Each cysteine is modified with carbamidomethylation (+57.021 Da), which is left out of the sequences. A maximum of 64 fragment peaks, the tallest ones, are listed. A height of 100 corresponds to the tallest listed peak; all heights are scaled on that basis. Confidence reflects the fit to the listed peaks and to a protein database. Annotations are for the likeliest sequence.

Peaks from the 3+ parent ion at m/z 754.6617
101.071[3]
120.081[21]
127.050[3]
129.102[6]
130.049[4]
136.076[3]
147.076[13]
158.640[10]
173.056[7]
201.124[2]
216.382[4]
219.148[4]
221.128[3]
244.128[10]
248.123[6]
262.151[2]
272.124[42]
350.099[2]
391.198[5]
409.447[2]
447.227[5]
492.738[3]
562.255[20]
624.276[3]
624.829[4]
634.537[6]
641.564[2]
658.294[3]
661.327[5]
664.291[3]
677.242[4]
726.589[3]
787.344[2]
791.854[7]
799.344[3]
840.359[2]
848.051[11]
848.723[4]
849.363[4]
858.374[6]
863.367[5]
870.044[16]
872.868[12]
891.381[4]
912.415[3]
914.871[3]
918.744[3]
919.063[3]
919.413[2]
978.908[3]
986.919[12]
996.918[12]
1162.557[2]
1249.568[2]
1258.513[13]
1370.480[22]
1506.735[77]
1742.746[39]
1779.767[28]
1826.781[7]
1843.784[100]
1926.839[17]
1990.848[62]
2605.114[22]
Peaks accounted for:
147.076	y1
248.123	y2
799.344	y6
1249.568	y10
791.854	y13^2
1742.746	y14
1843.784	y15
1990.848	y16
664.291	y16^3
173.056	b2
272.124	b3
130.049	y1-NH3
1926.839	y16-CH4SO
986.919	y16-H2O^2
849.363	b15-NH3^2
244.128	a3
101.071	immonium Q
120.081	immonium F
136.076	immonium Y
Best hit: GDVFTCSVM[+15.9949]HEALHNHYTQ, probability 0.99
Modifications: oxidation on M9 | Error: +0.1 ppm | Intensity explained: 50% | Observed mass: 2260.963 Da | Cleavage: one end was not made by the enzyme | Order taken from the database: G1-D2, S7-M9, H10-L13, H14-Y17

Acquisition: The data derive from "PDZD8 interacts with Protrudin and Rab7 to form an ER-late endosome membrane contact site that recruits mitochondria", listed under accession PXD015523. Organism(s): Homo sapiens. Experimental condition: strain: HCT116; material: cells; treatment: DSP crosslinking; extract: immunoprecipitation, on-bead tryptic digest. Peptides were produced with trypsin as the protease. The instrument used was Q Exactive Plus. Processing: isotope clusters collapsed and converted to charge 1; other peaks left as measured.